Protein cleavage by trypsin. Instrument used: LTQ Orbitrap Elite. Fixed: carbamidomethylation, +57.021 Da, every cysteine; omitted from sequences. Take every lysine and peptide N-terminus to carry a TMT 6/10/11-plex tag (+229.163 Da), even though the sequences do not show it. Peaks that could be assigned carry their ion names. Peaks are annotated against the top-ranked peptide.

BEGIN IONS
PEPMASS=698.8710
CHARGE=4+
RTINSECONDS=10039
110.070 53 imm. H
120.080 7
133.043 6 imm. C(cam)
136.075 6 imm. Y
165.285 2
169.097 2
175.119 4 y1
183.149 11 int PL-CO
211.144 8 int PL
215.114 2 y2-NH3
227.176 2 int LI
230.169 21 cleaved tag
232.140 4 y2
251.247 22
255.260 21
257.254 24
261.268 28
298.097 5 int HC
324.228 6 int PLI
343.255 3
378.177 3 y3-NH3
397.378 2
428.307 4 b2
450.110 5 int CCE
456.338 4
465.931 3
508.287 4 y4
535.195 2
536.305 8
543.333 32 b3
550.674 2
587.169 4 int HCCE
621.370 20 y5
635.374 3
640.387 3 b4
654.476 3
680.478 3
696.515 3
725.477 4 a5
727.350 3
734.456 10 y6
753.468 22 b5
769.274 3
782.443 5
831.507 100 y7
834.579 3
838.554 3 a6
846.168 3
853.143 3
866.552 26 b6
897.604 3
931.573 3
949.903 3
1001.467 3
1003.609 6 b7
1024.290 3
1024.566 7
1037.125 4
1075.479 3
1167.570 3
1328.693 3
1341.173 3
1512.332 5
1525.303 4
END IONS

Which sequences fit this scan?
VVDPLIHCCELCHVPILLYGR, 99%

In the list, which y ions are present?
y1, y2, y4, y5, y6 and y7.

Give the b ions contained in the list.
b2, b3, b4, b5, b6 and b7.

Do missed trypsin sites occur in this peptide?
No, none.